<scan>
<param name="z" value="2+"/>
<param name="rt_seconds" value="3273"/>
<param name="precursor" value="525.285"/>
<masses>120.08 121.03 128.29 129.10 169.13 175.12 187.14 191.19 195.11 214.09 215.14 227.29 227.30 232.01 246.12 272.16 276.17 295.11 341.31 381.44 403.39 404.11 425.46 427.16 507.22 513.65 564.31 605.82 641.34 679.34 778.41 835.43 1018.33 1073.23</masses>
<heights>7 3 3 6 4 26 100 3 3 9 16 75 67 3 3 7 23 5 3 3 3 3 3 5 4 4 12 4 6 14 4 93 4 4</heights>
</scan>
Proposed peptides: {"TIGVDFLER": "very high"}
Elemental formula: C47H76N12O15; Explained intensity: 52%; Cleavages seen: 5 of 8; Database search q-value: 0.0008; Protein match: Ras-related protein Rab-23 (RAB23, Q9ULC3); Residues: 41-49; Organism: Homo sapiens; Neutral mass: 1048.555 Da; Stretches of unproven order: T1-I2, F6-E8
Interpreted peaks: Imm-F = 120.08 | y1+ = 175.12 | a2+ = 187.14 | b2+ = 215.14 | b3+ = 272.16 | y4+ = 564.31 | y5+ = 679.34 | y6+ = 778.41 | y7+ = 835.43

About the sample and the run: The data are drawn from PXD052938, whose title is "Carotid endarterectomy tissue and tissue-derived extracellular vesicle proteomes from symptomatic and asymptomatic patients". This one is from Homo sapiens. Protein cleavage by trypsin. These are HCD spectra acquired on Orbitrap Exploris 480.